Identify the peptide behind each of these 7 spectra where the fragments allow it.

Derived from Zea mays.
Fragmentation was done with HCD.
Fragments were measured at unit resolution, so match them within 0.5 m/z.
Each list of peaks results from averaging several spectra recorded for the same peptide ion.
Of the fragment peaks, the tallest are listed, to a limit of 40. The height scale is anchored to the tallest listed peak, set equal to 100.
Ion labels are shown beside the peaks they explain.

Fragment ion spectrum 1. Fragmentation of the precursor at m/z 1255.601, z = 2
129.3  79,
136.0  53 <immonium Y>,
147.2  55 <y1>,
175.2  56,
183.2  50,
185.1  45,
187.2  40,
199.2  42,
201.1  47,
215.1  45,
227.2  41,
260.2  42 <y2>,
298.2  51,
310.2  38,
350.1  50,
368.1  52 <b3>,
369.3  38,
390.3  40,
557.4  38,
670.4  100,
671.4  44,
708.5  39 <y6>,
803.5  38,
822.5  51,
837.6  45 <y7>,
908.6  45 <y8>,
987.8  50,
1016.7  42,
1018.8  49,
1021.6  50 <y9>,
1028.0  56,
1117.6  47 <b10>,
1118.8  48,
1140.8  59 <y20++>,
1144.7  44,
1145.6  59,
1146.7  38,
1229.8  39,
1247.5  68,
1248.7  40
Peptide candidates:
1. MVHN[Deamidated]GIEYGDMQLIAEAYDVLK (confident)
Monoisotopic mass: 2509.1869 Da

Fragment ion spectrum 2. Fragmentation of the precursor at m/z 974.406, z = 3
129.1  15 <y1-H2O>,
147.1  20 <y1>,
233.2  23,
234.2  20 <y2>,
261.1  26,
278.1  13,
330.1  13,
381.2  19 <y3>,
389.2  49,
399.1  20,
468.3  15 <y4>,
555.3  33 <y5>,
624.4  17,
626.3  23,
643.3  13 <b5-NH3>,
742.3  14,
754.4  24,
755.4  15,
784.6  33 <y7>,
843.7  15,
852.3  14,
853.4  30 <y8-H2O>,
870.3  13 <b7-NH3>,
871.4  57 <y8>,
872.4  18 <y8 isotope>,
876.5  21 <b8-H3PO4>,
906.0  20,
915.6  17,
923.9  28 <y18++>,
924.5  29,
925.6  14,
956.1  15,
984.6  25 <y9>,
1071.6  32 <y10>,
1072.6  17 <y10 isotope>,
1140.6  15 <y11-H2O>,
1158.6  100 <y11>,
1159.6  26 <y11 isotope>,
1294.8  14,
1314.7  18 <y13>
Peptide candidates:
1. Q[Deamidated]SS[Phospho]M[Oxidation]ENISTPYQGSGVSSLSNDSSFSK (unlikely)
2. QSS[Phospho]M[Oxidation]EN[Deamidated]ISTPYQGSGVSSLSNDSSFSK (unlikely)
3. QS[Phospho]SM[Oxidation]EN[Deamidated]ISTPYQGSGVSSLSNDSSFSK (unlikely)
Too few site-determining ions to place the modification firmly.

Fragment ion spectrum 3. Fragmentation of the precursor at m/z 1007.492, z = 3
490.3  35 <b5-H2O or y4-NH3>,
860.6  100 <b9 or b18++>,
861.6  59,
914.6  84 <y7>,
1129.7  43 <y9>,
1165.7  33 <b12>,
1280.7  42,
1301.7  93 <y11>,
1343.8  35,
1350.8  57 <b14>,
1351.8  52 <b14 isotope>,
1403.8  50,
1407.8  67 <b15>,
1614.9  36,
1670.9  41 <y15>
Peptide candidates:
1. LVHTGPGVVSM[Oxidation]ANAGPNTN[Deamidated]GSQFFIC[Carbamidomethyl]TVK (likely)

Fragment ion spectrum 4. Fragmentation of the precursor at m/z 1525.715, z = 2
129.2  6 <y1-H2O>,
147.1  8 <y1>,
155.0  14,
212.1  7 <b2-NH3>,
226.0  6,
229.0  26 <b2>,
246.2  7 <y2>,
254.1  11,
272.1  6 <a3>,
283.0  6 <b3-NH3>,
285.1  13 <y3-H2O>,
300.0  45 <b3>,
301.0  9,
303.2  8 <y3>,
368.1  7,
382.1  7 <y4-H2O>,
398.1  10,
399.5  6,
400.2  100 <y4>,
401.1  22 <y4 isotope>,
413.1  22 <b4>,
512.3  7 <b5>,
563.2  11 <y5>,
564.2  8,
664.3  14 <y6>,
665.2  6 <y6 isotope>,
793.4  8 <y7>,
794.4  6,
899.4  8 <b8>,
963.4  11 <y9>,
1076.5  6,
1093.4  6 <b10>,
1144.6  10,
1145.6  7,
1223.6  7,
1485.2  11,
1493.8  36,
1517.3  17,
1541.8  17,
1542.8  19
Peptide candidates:
1. NNAIVC[Carbamidomethyl]NIGHFDN[Deamidated]EIDM[Oxidation]LGLETYPGVK (confident)
Monoisotopic mass: 3049.4161 Da

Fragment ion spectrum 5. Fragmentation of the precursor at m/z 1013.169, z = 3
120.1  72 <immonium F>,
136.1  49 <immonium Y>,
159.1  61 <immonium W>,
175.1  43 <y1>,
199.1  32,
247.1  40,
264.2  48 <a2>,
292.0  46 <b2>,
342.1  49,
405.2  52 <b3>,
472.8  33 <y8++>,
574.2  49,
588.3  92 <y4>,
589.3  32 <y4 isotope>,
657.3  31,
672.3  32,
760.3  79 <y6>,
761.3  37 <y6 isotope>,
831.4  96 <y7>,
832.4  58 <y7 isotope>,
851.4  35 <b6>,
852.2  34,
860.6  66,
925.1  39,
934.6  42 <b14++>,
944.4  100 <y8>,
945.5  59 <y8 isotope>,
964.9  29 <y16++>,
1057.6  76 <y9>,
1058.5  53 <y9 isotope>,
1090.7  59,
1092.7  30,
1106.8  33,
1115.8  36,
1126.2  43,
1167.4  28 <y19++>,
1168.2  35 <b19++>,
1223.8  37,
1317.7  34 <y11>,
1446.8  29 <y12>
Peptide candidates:
1. QYLWLFEEHN[Deamidated]VMEFLILAGDHLYR (confident)
Monoisotopic mass: 3036.4844 Da

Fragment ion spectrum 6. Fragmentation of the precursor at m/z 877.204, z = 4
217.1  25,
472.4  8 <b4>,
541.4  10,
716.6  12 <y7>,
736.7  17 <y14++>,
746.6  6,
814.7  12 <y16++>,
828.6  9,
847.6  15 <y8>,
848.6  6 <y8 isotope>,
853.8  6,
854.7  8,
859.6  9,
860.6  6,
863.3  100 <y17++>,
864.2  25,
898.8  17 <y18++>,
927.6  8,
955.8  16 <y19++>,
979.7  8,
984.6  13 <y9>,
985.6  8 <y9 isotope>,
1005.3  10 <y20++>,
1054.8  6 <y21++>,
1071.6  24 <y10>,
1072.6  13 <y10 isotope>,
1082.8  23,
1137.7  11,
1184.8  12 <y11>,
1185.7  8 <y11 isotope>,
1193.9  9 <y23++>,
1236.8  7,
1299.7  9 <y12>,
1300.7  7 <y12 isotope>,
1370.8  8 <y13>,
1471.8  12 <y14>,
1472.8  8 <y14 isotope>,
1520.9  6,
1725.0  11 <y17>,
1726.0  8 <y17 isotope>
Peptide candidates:
1. M[Oxidation]NPLVSVLHLYDVVNAPGVTADISHMNTGAVVR (confident)
Monoisotopic mass: 3504.7857 Da

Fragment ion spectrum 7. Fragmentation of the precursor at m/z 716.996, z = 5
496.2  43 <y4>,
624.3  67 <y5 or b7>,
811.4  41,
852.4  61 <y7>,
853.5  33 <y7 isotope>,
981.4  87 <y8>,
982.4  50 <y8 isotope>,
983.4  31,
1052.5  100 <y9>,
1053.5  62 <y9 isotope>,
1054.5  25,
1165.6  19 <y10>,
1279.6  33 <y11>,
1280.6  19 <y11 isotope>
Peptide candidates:
1. LTGLAPADAILVASSILHM[Oxidation]LNLANLAEEVQIAHR (possible)